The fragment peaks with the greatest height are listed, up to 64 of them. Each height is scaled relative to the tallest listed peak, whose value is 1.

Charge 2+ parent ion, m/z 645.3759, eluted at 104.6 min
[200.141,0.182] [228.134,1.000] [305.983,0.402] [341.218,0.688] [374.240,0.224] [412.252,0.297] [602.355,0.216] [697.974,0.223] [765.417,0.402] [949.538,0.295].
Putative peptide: (+43.01)-AIIALYVENLK (0.90)
PTMs: carbamylation on the N-terminus
Calculated monoisotopic mass: 1288.7391 Da
Bonds covered: 6 of 10
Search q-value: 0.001
Measured neutral mass: 1288.737 Da
Assigned peaks: 200.141 -> a2, 228.134 -> b2, 341.218 -> b3, 374.240 -> y3, 412.252 -> b4, 602.355 -> y5, 765.417 -> y6, 949.538 -> y8

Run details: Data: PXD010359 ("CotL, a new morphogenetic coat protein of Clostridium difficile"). Organism(s): Clostridioides difficile 630. Recorded for this sample: strain: 630; material: spores; extract: total spore proteins, urea 8 M. Proteins were cut into peptides with trypsin. Fragment spectra were generated by HCD and measured on Q Exactive HF.